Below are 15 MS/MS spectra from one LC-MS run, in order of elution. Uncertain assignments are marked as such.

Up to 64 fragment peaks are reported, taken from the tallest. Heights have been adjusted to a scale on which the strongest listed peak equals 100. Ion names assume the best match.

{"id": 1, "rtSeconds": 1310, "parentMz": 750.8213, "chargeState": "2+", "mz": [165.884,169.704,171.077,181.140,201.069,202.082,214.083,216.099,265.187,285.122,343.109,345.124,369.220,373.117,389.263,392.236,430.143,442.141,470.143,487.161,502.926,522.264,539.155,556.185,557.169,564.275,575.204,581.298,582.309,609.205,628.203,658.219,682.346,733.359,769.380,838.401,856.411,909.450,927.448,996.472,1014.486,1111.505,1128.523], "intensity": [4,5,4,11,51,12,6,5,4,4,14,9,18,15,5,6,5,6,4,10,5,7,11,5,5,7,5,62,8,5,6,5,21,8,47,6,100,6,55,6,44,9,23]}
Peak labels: 181.14: y1+, 202.08: int. NS, 343.11: int. C[+125.0477]N, 345.12: a3+, 369.22: y3+, 373.12: b3+, 487.16: b4+, 556.19: b5-H2O+, 557.17: b5-NH3+, 564.28: y5-NH3+, 581.30: y5+, 628.20: b6-NH3+, 682.35: y6+, 769.38: y7+, 838.40: y8-H2O+, 856.41: y8+, 927.45: y9+, 996.47: y10-H2O+, 1014.49: y10+, 1111.51: y11-NH3+, 1128.52: y11+
What it could be:
- SGC[+125.0477]NSASSTPDSTR[+6.0201] [0.90]
Species: Homo sapiens

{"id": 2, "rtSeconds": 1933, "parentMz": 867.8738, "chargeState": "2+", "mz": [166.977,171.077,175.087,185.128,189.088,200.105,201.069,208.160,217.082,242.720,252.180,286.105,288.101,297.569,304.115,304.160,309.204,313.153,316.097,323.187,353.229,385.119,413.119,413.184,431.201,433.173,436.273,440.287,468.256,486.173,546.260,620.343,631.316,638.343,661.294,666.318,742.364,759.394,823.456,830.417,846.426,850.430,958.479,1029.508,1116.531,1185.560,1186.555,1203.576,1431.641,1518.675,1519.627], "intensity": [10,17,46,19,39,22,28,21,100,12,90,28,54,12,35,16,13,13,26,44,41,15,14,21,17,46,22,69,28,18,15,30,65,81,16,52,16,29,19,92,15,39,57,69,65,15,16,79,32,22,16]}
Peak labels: 189.09: a2+, 200.11: int. AQ, 217.08: b2+, 252.18: y2+, 286.11: b3-H2O+, 288.10: int. SC[+125.0477]-CO, 304.12: b3+, 316.10: int. SC[+125.0477], 353.23: y3+, 468.26: y4+, 631.32: y5+, 830.42: y7+, 958.48: y8+, 1029.51: y9+, 1116.53: y10+, 1185.56: y11-H2O+, 1186.56: y11-NH3+, 1203.58: y11+, 1431.64: y12+, 1518.68: y13+
What it could be:
- TDSC[+125.0477]SSAQAQYDTPK[+8.0142] [0.90]
Species: Homo sapiens

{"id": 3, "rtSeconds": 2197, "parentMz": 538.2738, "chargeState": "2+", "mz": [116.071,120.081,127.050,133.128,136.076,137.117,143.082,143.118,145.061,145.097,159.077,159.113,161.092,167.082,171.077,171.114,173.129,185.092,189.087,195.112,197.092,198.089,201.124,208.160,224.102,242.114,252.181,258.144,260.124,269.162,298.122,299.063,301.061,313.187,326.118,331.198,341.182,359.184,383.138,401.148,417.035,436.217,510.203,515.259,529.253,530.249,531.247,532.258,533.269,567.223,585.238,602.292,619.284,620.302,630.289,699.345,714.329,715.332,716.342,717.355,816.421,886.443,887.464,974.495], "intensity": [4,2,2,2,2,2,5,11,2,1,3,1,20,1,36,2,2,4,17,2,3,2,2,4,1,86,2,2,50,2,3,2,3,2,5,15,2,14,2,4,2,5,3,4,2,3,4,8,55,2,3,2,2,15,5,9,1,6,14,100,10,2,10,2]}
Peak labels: 133.13: y1-H2O+, 143.12: int. AV-CO, 159.08: int. SA, 161.09: a2+, 167.08: int. PS-H2O, 171.08: b2-H2O+, 171.11: int. AV, 185.09: int. PS, 189.09: b2+, 208.16: y2+, 242.11: b3-H2O+, 258.14: int. SAV, 260.12: b3+, 298.12: int. PC[+125.0477]-CO, 326.12: int. PC[+125.0477], 341.18: b4-H2O+, 359.18: y6++, 383.14: int. PC[+125.0477]G, 436.22: y3+, 510.20: int. PSPC[+125.0477], 515.26: y4-H2O+, 533.27: y4+, 567.22: int. PSPC[+125.0477]G, 602.29: y5-H2O+, 620.30: y5+, 699.35: y6-H2O+, 717.36: y6+, 816.42: y7+, 887.46: y8+, 974.50: y9+
What it could be:
- TSAVPSPC[+125.0477]GK[+4.0251] [0.90]
Species: Homo sapiens

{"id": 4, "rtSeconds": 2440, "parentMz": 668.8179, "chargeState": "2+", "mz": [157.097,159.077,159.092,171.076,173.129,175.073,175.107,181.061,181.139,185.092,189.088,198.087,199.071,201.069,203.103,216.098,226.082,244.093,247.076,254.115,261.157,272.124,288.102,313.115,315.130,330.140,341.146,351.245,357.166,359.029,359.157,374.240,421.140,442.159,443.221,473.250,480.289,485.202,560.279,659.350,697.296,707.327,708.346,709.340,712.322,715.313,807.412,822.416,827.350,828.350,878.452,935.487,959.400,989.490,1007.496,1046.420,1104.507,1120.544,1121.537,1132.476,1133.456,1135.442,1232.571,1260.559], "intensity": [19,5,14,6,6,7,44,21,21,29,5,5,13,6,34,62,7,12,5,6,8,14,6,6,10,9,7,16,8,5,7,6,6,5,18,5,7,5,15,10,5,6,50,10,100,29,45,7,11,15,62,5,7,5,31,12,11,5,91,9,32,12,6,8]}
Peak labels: 181.14: y1+, 198.09: b2-H2O+, 199.07: b2-NH3+, 216.10: b2+, 226.08: int. NE-H2O, 244.09: int. NE, 313.12: b3-NH3+, 315.13: int. NEA, 330.14: b3+, 351.25: y3+, 442.16: b4-NH3+, 480.29: y4+, 708.35: y5+, 807.41: y6+, 878.45: y7+, 989.49: y8-H2O+, 1007.50: y8+, 1104.51: y9-NH3+, 1121.54: y9+, 1232.57: y10-NH3+
What it could be:
- SQNEAVC[+125.0477]EGLR[+6.0201] [0.90]
Species: Homo sapiens

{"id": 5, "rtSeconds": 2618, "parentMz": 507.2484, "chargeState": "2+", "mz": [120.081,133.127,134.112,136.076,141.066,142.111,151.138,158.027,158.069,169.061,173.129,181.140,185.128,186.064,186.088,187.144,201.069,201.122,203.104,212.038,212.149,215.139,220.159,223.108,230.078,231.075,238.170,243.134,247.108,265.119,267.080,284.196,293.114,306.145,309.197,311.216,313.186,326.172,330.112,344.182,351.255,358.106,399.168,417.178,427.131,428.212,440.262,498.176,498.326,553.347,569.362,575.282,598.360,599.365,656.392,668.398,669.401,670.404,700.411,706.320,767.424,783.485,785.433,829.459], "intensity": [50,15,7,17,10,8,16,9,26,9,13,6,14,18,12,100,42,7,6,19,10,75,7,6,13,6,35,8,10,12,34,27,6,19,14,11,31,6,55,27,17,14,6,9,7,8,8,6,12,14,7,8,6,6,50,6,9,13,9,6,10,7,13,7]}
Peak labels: 120.08: F immonium, 133.13: y1-H2O+, 134.11: y1-NH3+, 151.14: y1+, 201.07: a1+, 220.16: y2-H2O+, 238.17: y2+, 306.15: int. SAF, 330.11: a2+, 351.26: y3+, 358.11: b2+, 427.13: b3-H2O+, 498.33: y4+, 569.36: y5+, 656.39: y6+, 767.42: y7-H2O+, 785.43: y7+
What it could be:
- C[+125.0477]ESAFLSK[+4.0251] [0.90]
Species: Homo sapiens

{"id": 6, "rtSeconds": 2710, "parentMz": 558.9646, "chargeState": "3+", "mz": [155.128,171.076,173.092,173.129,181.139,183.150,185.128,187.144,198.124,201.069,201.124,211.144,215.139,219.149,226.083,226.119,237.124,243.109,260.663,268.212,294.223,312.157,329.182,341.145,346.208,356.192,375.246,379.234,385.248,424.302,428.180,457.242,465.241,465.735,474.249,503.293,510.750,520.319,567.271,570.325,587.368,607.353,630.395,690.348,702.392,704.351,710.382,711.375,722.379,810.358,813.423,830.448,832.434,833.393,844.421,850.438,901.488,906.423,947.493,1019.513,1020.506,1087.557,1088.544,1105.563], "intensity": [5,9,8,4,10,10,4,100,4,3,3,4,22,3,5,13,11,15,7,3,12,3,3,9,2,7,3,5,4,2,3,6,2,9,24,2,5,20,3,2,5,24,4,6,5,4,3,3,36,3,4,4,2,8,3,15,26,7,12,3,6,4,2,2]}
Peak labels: 181.14: y1+, 187.14: a2+, 198.12: int. PQ-CO, 215.14: b2+, 226.12: int. PQ, 243.11: int. NQ, 260.66: y4++, 294.22: y2+, 312.16: b3-NH3+, 329.18: b3+, 341.15: int. PQD, 356.19: int. LNQ, 428.18: int. PQDS, 457.24: b4+, 465.24: y8-H2O++, 465.74: y8-NH3++, 474.25: y8++, 503.29: y4-NH3+, 520.32: y4+, 570.33: b5+, 607.35: y5+, 710.38: b7-H2O+, 711.38: b7-NH3+, 722.38: y6+, 832.43: y7-H2O+, 850.44: y7+, 947.49: y8+, 1087.56: y10-H2O+, 1105.56: y10+
What it could be:
- TLNQLGTPQDSPELR[+6.0201] [0.99]
Modifications: a heavy SILAC label on R15 | Precursor error: +2.4 ppm | Species: Homo sapiens

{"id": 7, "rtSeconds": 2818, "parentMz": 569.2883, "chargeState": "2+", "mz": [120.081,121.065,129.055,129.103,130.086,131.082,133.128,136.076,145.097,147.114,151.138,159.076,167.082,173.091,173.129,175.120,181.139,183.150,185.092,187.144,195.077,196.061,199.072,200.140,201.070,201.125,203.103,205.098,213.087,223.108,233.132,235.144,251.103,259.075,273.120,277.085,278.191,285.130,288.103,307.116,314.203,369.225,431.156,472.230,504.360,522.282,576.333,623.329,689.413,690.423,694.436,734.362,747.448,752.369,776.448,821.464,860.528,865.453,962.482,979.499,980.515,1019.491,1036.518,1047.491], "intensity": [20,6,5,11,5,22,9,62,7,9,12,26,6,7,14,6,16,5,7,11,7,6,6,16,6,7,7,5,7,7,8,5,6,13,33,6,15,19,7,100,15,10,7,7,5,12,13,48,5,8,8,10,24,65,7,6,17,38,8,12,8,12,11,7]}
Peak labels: 131.08: a2+, 159.08: b2+, 181.14: y1+, 273.12: b3+, 522.28: y3+, 623.33: y4+, 734.36: y5-H2O+, 752.37: y5+, 865.45: y6+, 979.50: y7+, 1019.49: y8-NH3+, 1036.52: y8+
What it could be:
- TGNLETC[+125.0477]LR[+6.0201] [0.90]

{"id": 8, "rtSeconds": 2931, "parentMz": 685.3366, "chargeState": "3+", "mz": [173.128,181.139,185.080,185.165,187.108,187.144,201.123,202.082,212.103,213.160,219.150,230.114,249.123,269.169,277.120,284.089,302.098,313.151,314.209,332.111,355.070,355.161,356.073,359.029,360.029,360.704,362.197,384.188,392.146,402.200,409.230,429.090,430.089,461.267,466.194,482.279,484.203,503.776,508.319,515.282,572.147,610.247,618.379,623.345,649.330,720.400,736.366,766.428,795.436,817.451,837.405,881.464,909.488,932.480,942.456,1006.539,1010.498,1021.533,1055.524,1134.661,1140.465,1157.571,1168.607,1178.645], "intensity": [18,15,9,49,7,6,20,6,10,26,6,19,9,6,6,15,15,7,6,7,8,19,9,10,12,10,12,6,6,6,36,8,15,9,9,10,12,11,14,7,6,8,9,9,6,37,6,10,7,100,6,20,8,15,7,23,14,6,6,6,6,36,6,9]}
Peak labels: 212.10: b2-H2O+, 230.11: b2+, 313.15: b3-H2O+, 384.19: b4-H2O+, 402.20: b4+, 503.78: y9++, 515.28: b5+, 795.44: y7+, 909.49: y8+, 1006.54: y9+
What it could be:
- TQTAIASEDMPNTLTEAEK[+4.0251] [0.90]
Modifications: a SILAC label on K19 | Precursor error: +2.7 ppm | Species: Homo sapiens

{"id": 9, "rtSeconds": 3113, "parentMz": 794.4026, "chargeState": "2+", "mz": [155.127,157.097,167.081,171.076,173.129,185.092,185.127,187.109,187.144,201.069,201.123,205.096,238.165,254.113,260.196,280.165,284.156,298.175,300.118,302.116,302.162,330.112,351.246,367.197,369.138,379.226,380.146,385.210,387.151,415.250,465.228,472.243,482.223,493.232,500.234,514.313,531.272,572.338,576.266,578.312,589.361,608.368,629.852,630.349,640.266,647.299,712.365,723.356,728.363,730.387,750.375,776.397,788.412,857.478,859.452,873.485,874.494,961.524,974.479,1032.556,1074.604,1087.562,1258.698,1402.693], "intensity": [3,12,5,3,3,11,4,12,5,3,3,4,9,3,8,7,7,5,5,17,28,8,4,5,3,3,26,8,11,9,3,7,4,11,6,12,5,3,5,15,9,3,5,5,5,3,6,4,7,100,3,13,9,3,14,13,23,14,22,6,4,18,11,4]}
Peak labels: 302.12: a2+, 330.11: b2+, 379.23: y3+, 572.34: y5-NH3+, 589.36: y5+, 629.85: y12++, 630.35: y12++ iso1, 874.49: y8+, 961.52: y9+, 1074.60: y10+, 1258.70: y12+
What it could be:
- TC[+125.0477]PSLSPTSPLNNK[+4.0251] [0.80]

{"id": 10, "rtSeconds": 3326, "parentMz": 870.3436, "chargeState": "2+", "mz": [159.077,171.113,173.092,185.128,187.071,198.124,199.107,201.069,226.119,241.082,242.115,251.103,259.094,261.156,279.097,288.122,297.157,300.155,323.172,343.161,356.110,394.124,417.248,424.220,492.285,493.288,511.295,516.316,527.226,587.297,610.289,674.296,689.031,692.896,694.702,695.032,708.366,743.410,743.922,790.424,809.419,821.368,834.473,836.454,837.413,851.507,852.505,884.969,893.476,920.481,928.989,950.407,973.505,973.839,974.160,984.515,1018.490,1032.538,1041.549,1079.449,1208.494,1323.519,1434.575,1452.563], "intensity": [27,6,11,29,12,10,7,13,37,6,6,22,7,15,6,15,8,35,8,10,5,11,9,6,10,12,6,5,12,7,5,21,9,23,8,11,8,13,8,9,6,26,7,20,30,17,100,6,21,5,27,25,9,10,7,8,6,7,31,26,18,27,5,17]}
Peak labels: 159.08: b2+, 185.13: y1+, 288.12: b3+, 527.23: y3+, 674.30: y4+, 821.37: y5+, 950.41: y6+, 1079.45: y7+, 1208.49: y8+, 1323.52: y9+, 1452.56: y10+
What it could be:
- TGEEDEEEFFC[+125.0477]NR[+10.0083] [0.90]
Species: Homo sapiens

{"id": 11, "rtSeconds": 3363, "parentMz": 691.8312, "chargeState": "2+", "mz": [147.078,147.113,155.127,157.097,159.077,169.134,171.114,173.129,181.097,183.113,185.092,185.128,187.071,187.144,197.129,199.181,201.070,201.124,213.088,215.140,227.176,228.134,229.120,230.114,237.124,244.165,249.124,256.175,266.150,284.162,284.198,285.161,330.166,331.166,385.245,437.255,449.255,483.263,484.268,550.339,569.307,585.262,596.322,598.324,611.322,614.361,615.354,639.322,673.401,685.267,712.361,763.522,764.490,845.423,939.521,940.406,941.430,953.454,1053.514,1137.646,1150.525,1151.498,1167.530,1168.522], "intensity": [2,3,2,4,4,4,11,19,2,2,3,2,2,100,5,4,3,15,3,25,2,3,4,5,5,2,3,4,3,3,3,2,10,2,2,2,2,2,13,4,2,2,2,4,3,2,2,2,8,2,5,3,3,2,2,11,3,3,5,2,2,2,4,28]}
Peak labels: 155.13: y1+, 187.14: a2+, 197.13: b2-H2O+, 201.12: int. ID-CO, 215.14: b2+, 229.12: int. ID, 256.18: y2+, 330.17: b3+, 484.27: y4+, 712.36: y6+, 940.41: y7+, 1151.50: y9-NH3+, 1168.52: y9+
What it could be:
- TIDLC[+125.0477]NNPMTK[+8.0142] [0.90]
Species: Homo sapiens

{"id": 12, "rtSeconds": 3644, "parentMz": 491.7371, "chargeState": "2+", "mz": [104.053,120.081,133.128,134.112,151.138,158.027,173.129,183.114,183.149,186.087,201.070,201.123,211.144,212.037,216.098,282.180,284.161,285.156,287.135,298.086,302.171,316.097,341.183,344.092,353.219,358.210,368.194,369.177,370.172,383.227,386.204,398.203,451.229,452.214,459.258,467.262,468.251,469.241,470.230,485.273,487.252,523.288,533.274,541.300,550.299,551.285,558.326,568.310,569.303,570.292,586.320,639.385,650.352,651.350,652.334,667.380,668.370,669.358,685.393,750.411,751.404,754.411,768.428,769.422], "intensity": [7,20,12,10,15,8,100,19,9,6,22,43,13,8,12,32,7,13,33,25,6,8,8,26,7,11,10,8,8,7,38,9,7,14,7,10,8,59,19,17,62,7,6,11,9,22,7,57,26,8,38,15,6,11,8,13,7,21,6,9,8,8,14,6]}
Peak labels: 104.05: M immonium, 120.08: F immonium, 133.13: y1-H2O+, 134.11: y1-NH3+, 151.14: y1+, 201.07: a1+, 282.18: y2+, 316.10: a2+, 344.09: b2+, 639.39: y5+, 754.41: y6+
What it could be:
- C[+125.0477]DFPIMK[+4.0251] [0.60]

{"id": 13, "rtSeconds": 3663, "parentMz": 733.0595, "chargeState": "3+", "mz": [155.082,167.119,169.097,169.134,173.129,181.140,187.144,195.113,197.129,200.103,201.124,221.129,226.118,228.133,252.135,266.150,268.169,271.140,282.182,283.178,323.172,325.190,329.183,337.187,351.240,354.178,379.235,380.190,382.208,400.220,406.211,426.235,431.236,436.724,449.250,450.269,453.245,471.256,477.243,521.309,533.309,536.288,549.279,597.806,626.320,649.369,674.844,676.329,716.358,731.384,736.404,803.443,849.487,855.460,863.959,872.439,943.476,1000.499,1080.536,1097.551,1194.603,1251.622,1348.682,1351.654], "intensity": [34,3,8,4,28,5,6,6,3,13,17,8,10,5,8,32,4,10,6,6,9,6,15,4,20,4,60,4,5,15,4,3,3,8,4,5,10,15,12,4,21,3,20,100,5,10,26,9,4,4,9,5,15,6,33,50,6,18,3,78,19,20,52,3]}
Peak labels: 155.08: int. PG, 167.12: int. PP-CO, 169.10: int. AP, 169.13: int. PV-CO, 173.13: a2+, 181.14: y1+, 195.11: int. PP, 197.13: int. PV, 200.10: int. QA, 201.12: b2+, 226.12: int. PGA, 228.13: int. VQ, 252.14: int. PGP, 266.15: int. APP, 268.17: y2+, 271.14: int. QAA, 282.18: int. PAL, 323.17: int. PPGA, 325.19: int. GAPV, 329.18: b3+, 337.19: int. AAPP, 379.24: int. PPAL, 382.21: b4-H2O+, 400.22: b4+, 406.21: int. PGPPG, 431.24: y3+, 436.72: y7++, 453.25: b5-H2O+, 471.26: b5+, 477.24: int. PGPPGA, 533.31: int. PPALPG, 536.29: int. PGAPVN, 549.28: y10++, 597.81: y11++, 626.32: y12++, 674.84: y13++, 731.38: y14++, 736.40: b8+, 849.49: b9+, 863.96: y17++, 872.44: y7+, 943.48: y8+, 1000.50: y9+, 1080.54: y10-NH3+, 1097.55: y10+, 1194.60: y11+, 1251.62: y12+, 1348.68: y13+
What it could be:
- TVQAAPPALPGPPGAPVNMYSR[+6.0201] [0.99]
Modifications: a heavy SILAC label on R22 | Precursor error: +5.0 ppm | Species: Homo sapiens

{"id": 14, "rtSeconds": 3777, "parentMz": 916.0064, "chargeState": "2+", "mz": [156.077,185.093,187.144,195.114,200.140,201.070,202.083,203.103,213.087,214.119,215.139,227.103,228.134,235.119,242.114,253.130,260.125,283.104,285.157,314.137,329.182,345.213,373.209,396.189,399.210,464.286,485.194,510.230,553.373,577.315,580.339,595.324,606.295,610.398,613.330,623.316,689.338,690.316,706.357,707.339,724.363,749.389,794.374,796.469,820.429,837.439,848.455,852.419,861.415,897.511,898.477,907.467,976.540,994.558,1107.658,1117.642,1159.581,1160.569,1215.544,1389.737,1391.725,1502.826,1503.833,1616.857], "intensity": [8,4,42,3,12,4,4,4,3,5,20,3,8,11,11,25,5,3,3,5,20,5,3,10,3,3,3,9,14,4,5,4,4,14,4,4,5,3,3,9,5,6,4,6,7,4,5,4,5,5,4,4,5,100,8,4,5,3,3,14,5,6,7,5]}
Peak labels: 187.14: a2+, 195.11: int. PP, 200.14: int. LN-CO, 215.14: b2+, 228.13: int. LN, 283.10: int. NGQ[-17.0265], 285.16: int. ING, 329.18: b3+, 396.19: int. INGQ[-17.0265], 553.37: y5+, 595.32: b6-H2O+, 610.40: y6+, 613.33: b6+, 706.36: b7-H2O+, 707.34: b7-NH3+, 724.36: b7+, 820.43: b8-NH3+, 837.44: b8+, 897.51: y9+, 976.54: y10-H2O+, 994.56: y10+, 1389.74: y14+, 1502.83: y15+, 1503.83: y15+ iso1, 1616.86: y16+
What it could be:
- TLNINGQ[-17.0265]IPTGEGPPLVK [0.70]

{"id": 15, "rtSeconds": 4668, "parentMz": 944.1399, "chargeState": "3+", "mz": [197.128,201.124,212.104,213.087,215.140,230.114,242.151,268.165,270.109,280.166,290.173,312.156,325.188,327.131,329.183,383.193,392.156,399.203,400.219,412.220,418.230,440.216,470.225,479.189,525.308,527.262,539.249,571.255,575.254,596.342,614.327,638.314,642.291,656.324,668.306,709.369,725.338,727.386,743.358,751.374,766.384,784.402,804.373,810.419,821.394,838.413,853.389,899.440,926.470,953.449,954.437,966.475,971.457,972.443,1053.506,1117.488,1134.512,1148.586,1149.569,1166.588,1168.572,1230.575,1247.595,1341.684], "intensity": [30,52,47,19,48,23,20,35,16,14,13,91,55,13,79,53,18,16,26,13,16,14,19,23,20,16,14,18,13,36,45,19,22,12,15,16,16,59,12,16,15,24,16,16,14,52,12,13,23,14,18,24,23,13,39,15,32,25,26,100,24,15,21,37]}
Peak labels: 201.12: b2+, 268.17: int. PVA, 270.11: int. GPD, 290.17: y3+, 312.16: b3-NH3+, 325.19: int. VQP, 327.13: int. GPDG, 329.18: b3+, 383.19: int. PDGL, 392.16: int. NNY, 400.22: y4-H2O+, 418.23: y4+, 470.23: int. PVDAS, 479.19: int. SNNY, 525.31: b5+, 596.34: b6+, 709.37: b7-H2O+, 727.39: b7+, 766.38: b8-H2O+, 784.40: b8+, 1053.51: b11+, 1148.59: b12-H2O+, 1149.57: b12-NH3+, 1166.59: b12+
What it could be:
- TVQPVAMGPDGLPVDASSVSNNYIQTLG [0.90]
Modifications: none | Precursor error: +4.4 ppm | Species: Homo sapiens | Termini: one end was not made by the enzyme

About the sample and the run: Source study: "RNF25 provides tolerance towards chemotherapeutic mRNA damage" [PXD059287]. Taxonomy: Homo sapiens. Sample conditions: strain: HAP1; material: cells; dose: 5 µM; time: 4 hours; extract: diGly (ubiquitin remnant) peptide enrichment. For digestion, trypsin was used. These are HCD spectra acquired on Q Exactive Plus.